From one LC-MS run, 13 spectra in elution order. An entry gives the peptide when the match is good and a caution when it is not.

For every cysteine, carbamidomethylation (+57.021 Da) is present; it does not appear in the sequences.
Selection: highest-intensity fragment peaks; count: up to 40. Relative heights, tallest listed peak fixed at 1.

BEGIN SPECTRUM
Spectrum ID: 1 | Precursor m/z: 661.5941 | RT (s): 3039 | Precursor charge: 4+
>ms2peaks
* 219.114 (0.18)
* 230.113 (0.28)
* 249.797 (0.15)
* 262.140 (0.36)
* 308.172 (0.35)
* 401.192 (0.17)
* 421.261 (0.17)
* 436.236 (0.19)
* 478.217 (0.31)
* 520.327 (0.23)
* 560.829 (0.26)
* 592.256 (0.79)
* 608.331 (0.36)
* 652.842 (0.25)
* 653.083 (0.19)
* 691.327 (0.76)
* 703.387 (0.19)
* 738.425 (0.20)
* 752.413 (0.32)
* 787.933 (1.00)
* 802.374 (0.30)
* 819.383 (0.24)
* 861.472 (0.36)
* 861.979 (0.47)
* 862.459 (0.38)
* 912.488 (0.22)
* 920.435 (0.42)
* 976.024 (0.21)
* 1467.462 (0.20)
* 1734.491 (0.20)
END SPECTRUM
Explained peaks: 262.140 (y_2 +DK), 478.217 (y_4 +SE), 592.256 (y_5 +N), 691.327 (y_6 +V), 819.383 (y_7 +Q), 920.435 (y_8 +T), 308.172 (b_3 +LGH), 421.261 (b_4 +L), 520.327 (b_5 +V), 752.413 (b_13(2+)), 787.933 (b_14(2+) +A), 861.472 (b_15(2+) +F), 608.331 (b_16(3+) +T), 976.024 (b_17(2+) +Q), 401.192 (y_7-H2O(2+)), 219.114 (internal AF), 230.113 (internal TQ), 861.979 (b_15(2+) iso1)
Candidates, best first:
  LGHLVHRKTCTTVAFTQVNSEDK picked at isotope +2 (99%)
Intensity explained: 72%; Protein match: Large ribosomal subunit protein eL8 (Rpl7a, P12970)

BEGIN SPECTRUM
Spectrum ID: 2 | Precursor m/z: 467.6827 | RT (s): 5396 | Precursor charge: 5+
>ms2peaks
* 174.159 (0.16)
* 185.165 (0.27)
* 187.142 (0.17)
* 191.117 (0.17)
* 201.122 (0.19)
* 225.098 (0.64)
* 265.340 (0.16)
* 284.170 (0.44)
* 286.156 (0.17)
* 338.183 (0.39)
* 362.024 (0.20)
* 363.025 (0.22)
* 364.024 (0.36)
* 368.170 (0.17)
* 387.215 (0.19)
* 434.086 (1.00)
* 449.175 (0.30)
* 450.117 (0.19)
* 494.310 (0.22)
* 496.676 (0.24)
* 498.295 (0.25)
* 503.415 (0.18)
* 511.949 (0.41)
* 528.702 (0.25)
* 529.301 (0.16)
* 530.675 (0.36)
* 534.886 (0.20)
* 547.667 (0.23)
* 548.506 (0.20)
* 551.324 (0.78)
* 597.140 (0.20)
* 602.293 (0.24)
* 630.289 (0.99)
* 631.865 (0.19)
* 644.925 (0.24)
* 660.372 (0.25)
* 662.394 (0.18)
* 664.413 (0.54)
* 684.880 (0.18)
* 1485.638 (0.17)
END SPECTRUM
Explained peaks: 284.170 (y_2 +HK), 494.310 (y_4 +PI), 551.324 (y_5 +G), 664.413 (y_6 +L), 644.925 (y_12(2+)), 530.675 (y_15(3+) +STL), 225.098 (b_2 +SH), 338.183 (b_3 +L), 630.289 (b_5 +EY), 602.293 (a_5)
Candidates, best first:
  SHLEYLSTLKVKGLVLGPIHK picked at isotope +2 (90%)
Intensity explained: 40%; Protein match: Amino acid transporter heavy chain SLC3A2 (Slc3a2, P10852)

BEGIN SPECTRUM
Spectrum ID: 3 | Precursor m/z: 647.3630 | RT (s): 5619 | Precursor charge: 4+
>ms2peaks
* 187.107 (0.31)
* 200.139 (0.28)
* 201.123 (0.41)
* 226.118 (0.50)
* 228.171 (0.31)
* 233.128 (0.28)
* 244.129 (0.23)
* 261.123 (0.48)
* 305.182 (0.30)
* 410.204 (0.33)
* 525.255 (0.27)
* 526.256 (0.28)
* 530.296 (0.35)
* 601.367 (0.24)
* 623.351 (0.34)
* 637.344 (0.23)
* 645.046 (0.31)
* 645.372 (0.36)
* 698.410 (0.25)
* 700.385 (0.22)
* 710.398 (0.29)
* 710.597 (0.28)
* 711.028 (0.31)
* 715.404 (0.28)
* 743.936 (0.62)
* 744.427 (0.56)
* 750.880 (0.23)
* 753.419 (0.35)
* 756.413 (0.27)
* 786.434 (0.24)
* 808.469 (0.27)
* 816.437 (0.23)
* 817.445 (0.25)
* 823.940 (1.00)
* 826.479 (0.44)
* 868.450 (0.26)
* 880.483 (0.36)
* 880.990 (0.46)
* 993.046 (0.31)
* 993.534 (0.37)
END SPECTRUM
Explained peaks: 305.182 (y_3 +SAK), 715.404 (y_12(2+)), 743.936 (y_13(2+) +G), 823.940 (y_14(2+) +C), 880.483 (y_15(2+) +I), 993.046 (y_17(2+) +PQ), 228.171 (b_2 +VK), 601.367 (b_5 +PYL), 698.410 (b_6 +P), 826.479 (b_7 +Q), 200.139 (y_2-H2O), 201.123 (y_2-NH3), 530.296 (y_5-NH3), 808.469 (b_7-H2O), 880.990 (y_15(2+) iso1)
Candidates, best first:
  VKPYLPQICGTVLWRLNNKSAK picked at isotope +1 (75%)
  VKPYLPQ(+0.98)ICGTVLWRLNNKSAK (5%)
  something unlisted (20%)
Protein match: Splicing factor 3B subunit 1 (Sf3b1, Q99NB9)

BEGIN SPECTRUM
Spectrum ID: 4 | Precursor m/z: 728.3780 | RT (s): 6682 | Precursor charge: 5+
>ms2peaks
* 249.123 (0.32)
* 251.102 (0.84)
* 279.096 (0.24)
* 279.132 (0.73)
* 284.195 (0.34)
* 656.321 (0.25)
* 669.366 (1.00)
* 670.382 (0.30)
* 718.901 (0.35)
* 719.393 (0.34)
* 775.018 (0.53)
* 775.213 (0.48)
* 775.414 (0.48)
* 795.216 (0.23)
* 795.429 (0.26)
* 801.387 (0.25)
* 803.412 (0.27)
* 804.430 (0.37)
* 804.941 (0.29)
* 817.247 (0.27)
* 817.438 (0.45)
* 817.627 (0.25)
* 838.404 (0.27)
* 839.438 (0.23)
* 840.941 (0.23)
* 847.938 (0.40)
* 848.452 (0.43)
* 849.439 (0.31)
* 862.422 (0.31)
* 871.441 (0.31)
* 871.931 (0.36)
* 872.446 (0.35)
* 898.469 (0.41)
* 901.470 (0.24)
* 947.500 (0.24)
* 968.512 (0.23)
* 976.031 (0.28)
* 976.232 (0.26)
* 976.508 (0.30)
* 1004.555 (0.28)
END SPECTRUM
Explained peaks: 1004.555 (y_9), 669.366 (y_12(2+) +GYL), 718.901 (y_13(2+) +V), 804.430 (y_15(2+) +GN), 847.938 (y_16(2+) +S), 898.469 (y_17(2+) +T), 976.508 (y_19(2+) +GV), 871.441 (b_16(2+)), 795.429 (y_15-H2O(2+)), 839.438 (y_16-NH3(2+)), 862.422 (b_16-H2O(2+)), 249.123 (a_2)
Candidates, best first:
  EFSVYMTKDGRISVAGVTSGNVGYLAHAIHQVTK picked at isotope +2 (60%)
  something unlisted (40%)

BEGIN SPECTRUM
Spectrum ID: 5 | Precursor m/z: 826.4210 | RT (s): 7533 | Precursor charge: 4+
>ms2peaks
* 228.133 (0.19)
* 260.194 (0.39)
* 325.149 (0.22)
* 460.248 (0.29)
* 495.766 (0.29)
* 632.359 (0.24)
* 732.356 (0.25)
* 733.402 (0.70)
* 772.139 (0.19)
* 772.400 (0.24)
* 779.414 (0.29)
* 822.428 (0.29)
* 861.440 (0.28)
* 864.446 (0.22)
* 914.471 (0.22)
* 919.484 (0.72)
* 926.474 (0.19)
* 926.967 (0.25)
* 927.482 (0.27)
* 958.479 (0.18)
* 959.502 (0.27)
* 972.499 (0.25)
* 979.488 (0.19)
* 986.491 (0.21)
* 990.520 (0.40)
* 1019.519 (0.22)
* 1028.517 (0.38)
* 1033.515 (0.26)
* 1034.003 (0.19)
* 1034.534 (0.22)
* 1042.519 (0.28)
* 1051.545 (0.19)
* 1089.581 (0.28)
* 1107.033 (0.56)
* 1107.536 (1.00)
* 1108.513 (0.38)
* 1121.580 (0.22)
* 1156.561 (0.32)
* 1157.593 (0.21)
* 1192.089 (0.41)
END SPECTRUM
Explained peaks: 260.194 (y_2 +LK), 632.359 (y_5 +KDE), 733.402 (y_6 +T), 919.484 (y_7 +W), 460.248 (y_7(2+)), 990.520 (y_8 +A), 495.766 (y_8(2+)), 1089.581 (y_9 +V), 959.502 (y_23(3+)), 1034.534 (y_25(3+) +QP), 926.474 (b_15(2+)), 1042.519 (b_17(2+) +MT), 1107.033 (b_18(2+) +E), 1156.561 (b_19(2+) +V), 1192.089 (b_20(2+) +A), 972.499 (y_8-H2O), 1033.515 (b_17-H2O(2+)), 1034.003 (b_17-NH3(2+)), 1107.536 (b_18(2+) iso1)
Candidates, best first:
  AEQPHQHAMYYLRLLMTEVAWTKDELK picked at isotope +1 (90%)
Intensity explained: 59%; Protein match: Insulin-degrading enzyme (Ide, Q9JHR7)

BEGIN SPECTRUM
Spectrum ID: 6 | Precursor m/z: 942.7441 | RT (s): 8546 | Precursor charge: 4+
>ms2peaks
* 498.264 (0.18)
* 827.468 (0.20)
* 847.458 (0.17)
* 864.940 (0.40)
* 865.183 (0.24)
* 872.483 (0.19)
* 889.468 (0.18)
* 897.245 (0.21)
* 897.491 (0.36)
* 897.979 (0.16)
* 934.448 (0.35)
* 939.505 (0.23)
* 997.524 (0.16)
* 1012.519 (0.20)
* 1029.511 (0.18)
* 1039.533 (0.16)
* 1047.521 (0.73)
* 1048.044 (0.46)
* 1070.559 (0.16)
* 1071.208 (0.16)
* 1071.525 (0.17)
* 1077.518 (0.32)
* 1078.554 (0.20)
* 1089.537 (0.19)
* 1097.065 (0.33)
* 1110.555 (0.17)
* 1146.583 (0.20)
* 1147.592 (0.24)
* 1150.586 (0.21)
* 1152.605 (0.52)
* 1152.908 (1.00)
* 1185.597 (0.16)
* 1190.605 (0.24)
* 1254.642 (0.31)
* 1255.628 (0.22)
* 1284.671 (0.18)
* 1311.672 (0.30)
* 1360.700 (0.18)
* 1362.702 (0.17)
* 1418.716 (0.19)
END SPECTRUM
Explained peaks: 498.264 (y_4), 934.448 (y_7 +CYL), 1047.521 (y_8 +L), 1146.583 (y_9 +V), 1097.065 (y_18(2+)), 1185.597 (y_29(3+)), 1254.642 (b_21(2+)), 1360.700 (b_23(2+) +LV), 1029.511 (y_8-H2O), 1147.592 (y_9 iso1)
Candidates, best first:
  VLVPEHEKDVLEWVACVRSNFLVLCYLHDVK picked at isotope +1 (60%)
  something unlisted (40%)

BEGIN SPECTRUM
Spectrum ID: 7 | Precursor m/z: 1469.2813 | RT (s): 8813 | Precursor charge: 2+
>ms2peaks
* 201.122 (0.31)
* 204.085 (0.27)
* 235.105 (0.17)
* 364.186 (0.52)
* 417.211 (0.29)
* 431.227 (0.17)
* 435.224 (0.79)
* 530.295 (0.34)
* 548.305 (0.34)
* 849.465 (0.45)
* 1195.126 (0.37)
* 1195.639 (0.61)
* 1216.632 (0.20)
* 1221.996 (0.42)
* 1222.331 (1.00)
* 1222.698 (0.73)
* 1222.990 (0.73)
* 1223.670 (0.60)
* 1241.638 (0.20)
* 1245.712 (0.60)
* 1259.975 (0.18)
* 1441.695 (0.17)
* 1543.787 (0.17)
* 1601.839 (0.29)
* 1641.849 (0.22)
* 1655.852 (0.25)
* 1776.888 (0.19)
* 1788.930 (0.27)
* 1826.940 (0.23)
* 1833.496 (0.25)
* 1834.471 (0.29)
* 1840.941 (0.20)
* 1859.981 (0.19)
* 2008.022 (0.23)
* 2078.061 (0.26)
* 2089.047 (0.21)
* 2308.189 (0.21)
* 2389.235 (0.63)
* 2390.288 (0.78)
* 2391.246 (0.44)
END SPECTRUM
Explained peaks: 849.465 (y_7), 1245.712 (y_11), 1641.849 (y_14 +VCH), 1859.981 (y_16 +AF), 2078.061 (y_18 +AF), 2389.235 (y_21 +PTI), 1195.126 (y_21(2+)), 201.122 (b_2 +TV), 364.186 (b_3 +Y), 435.224 (b_4 +A), 548.305 (b_5 +L), 1788.930 (b_16), 417.211 (b_4-H2O), 530.295 (b_5-H2O)
Candidates, best first:
  TVYALPTIAFAFVCHPSVLPIYSELK picked at isotope +1 (90%)
Intensity explained: 38%; Protein match: Sodium-coupled neutral amino acid symporter 1 (Slc38a1, Q8K2P7)

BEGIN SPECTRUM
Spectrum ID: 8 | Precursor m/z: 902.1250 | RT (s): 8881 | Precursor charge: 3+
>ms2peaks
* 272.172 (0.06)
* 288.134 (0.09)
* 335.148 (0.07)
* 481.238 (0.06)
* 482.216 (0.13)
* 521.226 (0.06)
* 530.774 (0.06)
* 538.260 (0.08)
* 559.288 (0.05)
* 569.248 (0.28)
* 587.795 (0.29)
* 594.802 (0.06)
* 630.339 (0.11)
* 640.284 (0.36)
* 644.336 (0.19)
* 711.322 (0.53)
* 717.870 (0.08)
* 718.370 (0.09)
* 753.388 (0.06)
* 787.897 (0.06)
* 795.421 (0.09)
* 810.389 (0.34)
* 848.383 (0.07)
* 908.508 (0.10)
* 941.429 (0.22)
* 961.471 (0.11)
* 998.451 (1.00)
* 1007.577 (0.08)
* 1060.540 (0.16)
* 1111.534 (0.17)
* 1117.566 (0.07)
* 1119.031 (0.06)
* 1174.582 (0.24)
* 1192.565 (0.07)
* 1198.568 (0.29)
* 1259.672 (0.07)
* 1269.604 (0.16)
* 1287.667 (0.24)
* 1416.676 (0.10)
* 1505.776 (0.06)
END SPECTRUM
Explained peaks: 335.148 (y_2 +CR), 482.216 (y_3 +F), 569.248 (y_4 +S), 640.284 (y_5 +A), 711.322 (y_6 +A), 810.389 (y_7 +V), 941.429 (y_8 +M), 998.451 (y_9 +G), 1111.534 (y_10 +L), 1198.568 (y_11 +S), 1269.604 (y_12 +A), 1416.676 (y_13 +F), 521.226 (b_4), 848.383 (b_7 +PVM), 961.471 (b_8 +L), 481.238 (b_8(2+)), 1060.540 (b_9 +V), 530.774 (b_9(2+)), 1117.566 (b_10 +G), 559.288 (b_10(2+)), 1174.582 (b_11 +G), 587.795 (b_11(2+)), 1287.667 (b_12 +L), 644.336 (b_12(2+)), 717.870 (b_13(2+) +F), 1505.776 (b_14 +A), 753.388 (b_14(2+)), 787.897 (b_15-H2O(2+)), 1259.672 (a_12), 718.370 (b_13(2+) iso1)
Candidates, best first:
  FGCRPVMLVGGLFASLGMVAASFCR picked at isotope +1 (99%)
Intensity explained: 88%; Protein match: Monocarboxylate transporter 4 (Slc16a3, P57787)

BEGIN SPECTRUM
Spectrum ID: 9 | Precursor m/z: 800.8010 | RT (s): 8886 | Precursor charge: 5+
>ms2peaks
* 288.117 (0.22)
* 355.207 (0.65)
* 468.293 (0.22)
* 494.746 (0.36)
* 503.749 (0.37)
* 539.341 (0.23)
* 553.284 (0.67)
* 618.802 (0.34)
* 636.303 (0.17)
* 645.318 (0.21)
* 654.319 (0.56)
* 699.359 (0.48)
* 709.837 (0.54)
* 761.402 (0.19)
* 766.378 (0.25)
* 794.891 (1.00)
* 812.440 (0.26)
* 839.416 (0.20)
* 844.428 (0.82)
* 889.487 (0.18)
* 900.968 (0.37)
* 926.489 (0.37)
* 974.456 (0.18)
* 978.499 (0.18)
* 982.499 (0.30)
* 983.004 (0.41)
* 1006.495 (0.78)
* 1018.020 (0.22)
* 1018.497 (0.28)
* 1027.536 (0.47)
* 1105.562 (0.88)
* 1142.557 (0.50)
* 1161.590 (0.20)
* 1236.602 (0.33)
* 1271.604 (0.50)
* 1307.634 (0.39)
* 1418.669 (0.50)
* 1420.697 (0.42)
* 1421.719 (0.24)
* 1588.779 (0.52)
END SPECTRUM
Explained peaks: 355.207 (y_3 +HAK), 468.293 (y_4 +I), 699.359 (y_6 +CA), 812.440 (y_7 +L), 926.489 (y_8 +N), 1027.536 (y_9 +T), 1142.557 (y_10 +D), 1271.604 (y_11 +E), 636.303 (y_11(2+)), 1418.669 (y_12 +F), 709.837 (y_12(2+)), 766.378 (y_13(2+) +L), 1588.779 (y_14 +G), 794.891 (y_14(2+)), 844.428 (y_15(2+) +V), 900.968 (y_16(2+) +L), 982.499 (y_17(2+) +Y), 1018.020 (y_18(2+) +A), 1161.590 (y_21(2+) +ASE), 761.402 (b_6), 1006.495 (b_9 +SSA), 503.749 (b_9(2+)), 1105.562 (b_10 +V), 553.284 (b_10(2+)), 1236.602 (b_11 +M), 618.802 (b_11(2+)), 1307.634 (b_12 +A), 654.319 (b_12(2+)), 839.416 (b_15(2+) +LQE), 1018.497 (b_19(2+)), 494.746 (b_9-H2O(2+)), 645.318 (b_12-H2O(2+)), 974.456 (b_18-NH3(2+)), 978.499 (a_9), 288.117 (internal EAS), 983.004 (y_17(2+) iso1)
Candidates, best first:
  TDLRFQSSAVMALQEASEAYLVGLFEDTNLCAIHAK picked at isotope +1 (99%)
Intensity explained: 93%

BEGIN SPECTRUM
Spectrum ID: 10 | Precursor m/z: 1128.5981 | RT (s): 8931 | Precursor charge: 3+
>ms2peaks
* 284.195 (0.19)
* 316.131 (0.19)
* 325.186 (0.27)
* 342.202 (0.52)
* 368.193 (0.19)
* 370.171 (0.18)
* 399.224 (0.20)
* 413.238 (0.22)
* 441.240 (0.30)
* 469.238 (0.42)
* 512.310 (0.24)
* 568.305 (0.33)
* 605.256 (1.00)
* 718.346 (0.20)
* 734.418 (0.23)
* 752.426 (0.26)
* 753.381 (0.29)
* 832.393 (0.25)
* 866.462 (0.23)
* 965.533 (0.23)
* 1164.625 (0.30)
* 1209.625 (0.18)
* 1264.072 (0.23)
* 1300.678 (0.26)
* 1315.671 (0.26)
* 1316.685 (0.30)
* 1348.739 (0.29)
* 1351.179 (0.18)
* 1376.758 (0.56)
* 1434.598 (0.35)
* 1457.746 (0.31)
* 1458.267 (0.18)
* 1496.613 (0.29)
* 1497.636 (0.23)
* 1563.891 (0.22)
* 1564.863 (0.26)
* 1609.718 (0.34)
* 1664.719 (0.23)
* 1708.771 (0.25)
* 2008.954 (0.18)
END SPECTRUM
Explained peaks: 605.256 (y_5), 718.346 (y_6 +L), 832.393 (y_7 +N), 1496.613 (y_12), 1609.718 (y_13 +L), 1708.771 (y_14 +V), 1315.671 (y_22(2+)), 1351.179 (y_23(2+) +A), 370.171 (b_4), 469.238 (b_5 +V), 568.305 (b_6 +V), 752.426 (b_8 +LA), 734.418 (b_8-H2O), 441.240 (a_5), 284.195 (internal VLA), 325.186 (internal PVQ), 368.193 (internal PNGV)
Candidates, best first:
  TPNGVVLAPVQLGKWLVLFCDEINLPDMDK picked at isotope +2 (90%)
Intensity explained: 45%; Protein match: Cytoplasmic dynein 1 heavy chain 1 (Dync1h1, Q9JHU4)

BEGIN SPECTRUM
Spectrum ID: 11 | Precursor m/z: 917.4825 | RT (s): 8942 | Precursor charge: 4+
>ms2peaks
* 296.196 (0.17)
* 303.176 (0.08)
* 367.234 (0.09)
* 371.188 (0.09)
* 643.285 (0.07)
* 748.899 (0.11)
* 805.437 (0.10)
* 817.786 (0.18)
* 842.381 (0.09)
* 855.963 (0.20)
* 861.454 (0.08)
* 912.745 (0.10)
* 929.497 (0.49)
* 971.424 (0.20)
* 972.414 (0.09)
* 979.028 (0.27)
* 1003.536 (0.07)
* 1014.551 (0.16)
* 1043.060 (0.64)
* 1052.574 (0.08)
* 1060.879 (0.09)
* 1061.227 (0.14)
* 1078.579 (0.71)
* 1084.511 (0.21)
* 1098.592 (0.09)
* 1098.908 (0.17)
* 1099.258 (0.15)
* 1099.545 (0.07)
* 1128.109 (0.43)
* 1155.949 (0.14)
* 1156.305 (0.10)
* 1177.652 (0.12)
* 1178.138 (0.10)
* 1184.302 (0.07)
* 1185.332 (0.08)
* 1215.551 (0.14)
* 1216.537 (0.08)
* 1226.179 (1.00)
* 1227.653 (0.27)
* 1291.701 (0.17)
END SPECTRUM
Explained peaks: 303.176 (y_2 +QR), 748.899 (y_13(2+)), 805.437 (y_14(2+) +L), 855.963 (y_15(2+) +T), 929.497 (y_16(2+) +F), 979.028 (y_17(2+) +V), 1014.551 (y_18(2+) +A), 1043.060 (y_19(2+) +G), 1078.579 (y_20(2+) +A), 1128.109 (y_21(2+) +V), 1177.652 (y_22(2+) +V), 1226.179 (y_23(2+) +P), 817.786 (y_23(3+)), 1291.701 (y_24(2+) +M), 861.454 (y_24(3+)), 643.285 (b_6), 842.381 (b_8 +AQ), 971.424 (b_9 +E), 1084.511 (b_10 +L), 1215.551 (b_11 +M), 296.196 (internal PVV), 367.234 (internal PVVA)
Candidates, best first:
  VLDDEAAQELMPVVAGAVFTLTAHLSQAVRTEQR picked at isotope +1 (90%)
Intensity explained: 74%; Protein match: MKIAA0225 protein (Nup205, Q6ZQG1)

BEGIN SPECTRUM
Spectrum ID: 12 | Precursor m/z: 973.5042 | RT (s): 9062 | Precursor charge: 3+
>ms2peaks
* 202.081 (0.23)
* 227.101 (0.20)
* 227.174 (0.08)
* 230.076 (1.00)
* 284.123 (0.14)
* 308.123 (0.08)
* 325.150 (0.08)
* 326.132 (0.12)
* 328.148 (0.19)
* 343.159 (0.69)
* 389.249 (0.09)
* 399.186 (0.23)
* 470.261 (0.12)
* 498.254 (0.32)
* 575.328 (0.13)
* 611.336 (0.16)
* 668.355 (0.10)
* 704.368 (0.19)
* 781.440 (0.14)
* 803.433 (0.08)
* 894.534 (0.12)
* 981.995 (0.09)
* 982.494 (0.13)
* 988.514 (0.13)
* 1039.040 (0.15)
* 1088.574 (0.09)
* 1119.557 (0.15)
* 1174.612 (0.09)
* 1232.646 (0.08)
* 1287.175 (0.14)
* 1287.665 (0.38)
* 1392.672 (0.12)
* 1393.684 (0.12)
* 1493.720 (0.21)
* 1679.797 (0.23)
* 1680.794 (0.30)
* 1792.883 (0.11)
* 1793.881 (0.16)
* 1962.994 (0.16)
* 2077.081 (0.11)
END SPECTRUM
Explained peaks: 389.249 (y_3 +NKK), 575.328 (y_4 +W), 704.368 (y_5 +E), 803.433 (y_6 +V), 988.514 (y_8 +NA), 1119.557 (y_9 +M), 1232.646 (y_10 +I), 1392.672 (y_11 +C), 1493.720 (y_12 +T), 1679.797 (y_13 +W), 1792.883 (y_14 +L), 1962.994 (y_16 +GL), 981.995 (y_16(2+)), 230.076 (b_2 +ND), 343.159 (b_3 +L), 325.150 (b_3-H2O), 326.132 (b_3-NH3), 202.081 (a_2), 227.101 (internal PE), 227.174 (internal LL), 328.148 (internal PET), 399.186 (internal PETA), 498.254 (internal PETAV), 611.336 (internal PETAVI), 982.494 (y_16(2+) iso1), 1393.684 (y_11 iso1), 1680.794 (y_13 iso1), 1793.881 (y_14 iso1)
Candidates, best first:
  NDLPETAVIGLLWTCIMNAVEWNKK picked at isotope +3 (99%)
Intensity explained: 78%; Protein match: eIF5-mimic protein 1 (Bzw2, Q91VK1)

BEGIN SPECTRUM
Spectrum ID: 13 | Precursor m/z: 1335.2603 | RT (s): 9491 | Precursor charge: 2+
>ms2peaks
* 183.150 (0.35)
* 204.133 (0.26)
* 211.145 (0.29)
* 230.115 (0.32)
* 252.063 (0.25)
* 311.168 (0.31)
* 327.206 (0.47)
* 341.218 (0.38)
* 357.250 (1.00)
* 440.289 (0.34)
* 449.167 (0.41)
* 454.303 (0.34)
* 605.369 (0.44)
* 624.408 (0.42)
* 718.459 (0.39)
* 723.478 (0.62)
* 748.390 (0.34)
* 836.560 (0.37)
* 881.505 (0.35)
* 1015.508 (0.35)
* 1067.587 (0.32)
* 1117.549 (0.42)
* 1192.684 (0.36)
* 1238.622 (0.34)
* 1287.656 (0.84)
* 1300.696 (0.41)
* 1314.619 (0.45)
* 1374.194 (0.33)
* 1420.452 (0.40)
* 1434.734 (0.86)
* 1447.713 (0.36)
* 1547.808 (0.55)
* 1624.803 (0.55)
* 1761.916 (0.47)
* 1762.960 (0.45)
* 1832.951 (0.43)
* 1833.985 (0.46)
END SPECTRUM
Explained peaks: 357.250 (y_3 +PLK), 605.369 (y_5 +TF), 718.459 (y_6 +I), 881.505 (y_7 +Y), 1067.587 (y_9 +DA), 1287.656 (y_11 +GY), 1434.734 (y_12 +F), 1547.808 (y_13 +L), 1761.916 (y_15 +TL), 1832.951 (y_16 +A), 327.206 (b_4), 440.289 (b_5 +I), 723.478 (b_8 +LGL), 836.560 (b_9 +L), 183.150 (internal PL-CO), 211.145 (internal PL), 341.218 (internal VAGI)
Candidates, best first:
  VVAGILGLLATLLFGYDAYITFPLK picked at isotope +1 (90%)
Intensity explained: 53%; Protein match: Proteolipid protein 2 (Plp2, Q9R1Q7)

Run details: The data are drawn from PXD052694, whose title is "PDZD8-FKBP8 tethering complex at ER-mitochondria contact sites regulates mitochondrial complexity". Sampled organism(s): Mus musculus. Proximity labeling with TurboID knocked into the endogenous Pdzd8 locus of mouse Neuro2a cells was used to identify proteins near PDZD8 at ER-mitochondria contact sites. Cells were labeled with biotin and biotinylated peptides were enriched and identified by LC-MS/MS. Biotin 50 µM 30 min labeling; SDS lysis, acetone precipitation, urea denaturation, reduction/alkylation, trypsin digestion, streptavidin bead enrichment of biotinylated peptides; nano-LC C18 120 min gradient, Q Exactive Plus, top-15 HCD DDA. Digestion enzyme: trypsin.